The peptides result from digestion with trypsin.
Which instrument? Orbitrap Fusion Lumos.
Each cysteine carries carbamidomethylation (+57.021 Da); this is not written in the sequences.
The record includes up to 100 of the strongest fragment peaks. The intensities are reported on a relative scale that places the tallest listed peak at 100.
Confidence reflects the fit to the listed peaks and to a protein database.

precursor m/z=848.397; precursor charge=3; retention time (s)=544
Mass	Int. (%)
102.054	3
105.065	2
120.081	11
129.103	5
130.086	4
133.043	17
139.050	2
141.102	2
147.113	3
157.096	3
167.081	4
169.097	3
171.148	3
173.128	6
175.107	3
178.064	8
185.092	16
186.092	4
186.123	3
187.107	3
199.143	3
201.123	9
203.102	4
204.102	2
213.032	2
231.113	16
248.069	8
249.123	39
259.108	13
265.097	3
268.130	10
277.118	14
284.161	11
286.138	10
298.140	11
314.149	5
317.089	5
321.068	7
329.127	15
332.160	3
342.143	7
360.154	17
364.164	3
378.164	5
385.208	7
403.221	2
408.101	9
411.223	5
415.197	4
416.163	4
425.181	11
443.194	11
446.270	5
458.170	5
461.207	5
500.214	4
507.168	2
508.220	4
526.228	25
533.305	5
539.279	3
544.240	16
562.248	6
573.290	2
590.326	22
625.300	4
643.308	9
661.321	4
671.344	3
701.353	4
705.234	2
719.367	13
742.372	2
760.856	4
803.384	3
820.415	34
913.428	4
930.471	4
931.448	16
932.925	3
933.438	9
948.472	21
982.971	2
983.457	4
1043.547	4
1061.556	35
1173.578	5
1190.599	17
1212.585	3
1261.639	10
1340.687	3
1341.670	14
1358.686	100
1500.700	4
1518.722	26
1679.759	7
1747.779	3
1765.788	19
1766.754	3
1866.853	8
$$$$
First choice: EFTTTVVSCCPAELQTEGSNGKK
Probability: 99%
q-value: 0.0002 | Order not fixed by the main ion series: E1-F2, T4-V6, S8-C9, N20-K22
Fragment annotation:
a(1)	102.054
immonium F	120.081
y(1)-H2O	129.103
y(1)-NH3	130.086
immonium C(cam)	133.043
internal PA-CO	141.102
y(1)	147.113
internal PA	169.097
internal VV-CO	171.148
internal TV-CO	173.128
internal TT-CO	175.107
internal TT-H2O	185.092
internal GK	186.123
internal VS	187.107
internal VV	199.143
internal TV	201.123
internal TT	203.102
internal SC	248.069
a(2)	249.123
b(2)-H2O	259.108
b(2)	277.118
internal PAE	298.140
internal CC	321.068
internal CPA	329.127
b(3)-H2O	360.154
b(3)	378.164
internal TTTV	403.221
internal SCC	408.101
internal PAEL	411.223
y(4)	446.270
internal CPAE	458.170
b(4)-H2O	461.207
internal VSCC	507.168
y(5)	533.305
internal PAELQ	539.279
b(5)-H2O	562.248
y(6)	590.326
b(6)-H2O	661.321
y(7)-H2O	701.353
y(7)	719.367
y(8)-NH3	803.384
y(8)	820.415
y(9)-H2O	930.471
y(9)-NH3	931.448
y(17) 2+	932.925
y(9)	948.472
y(10)-H2O	1043.547
y(10)	1061.556
y(11)-NH3	1173.578
y(11)	1190.599
y(12)	1261.639
y(13)-H2O	1340.687
y(13)-NH3	1341.670
y(13)	1358.686
y(14)-H2O	1500.700
y(14)	1518.722
y(16)-H2O	1747.779
y(16)	1765.788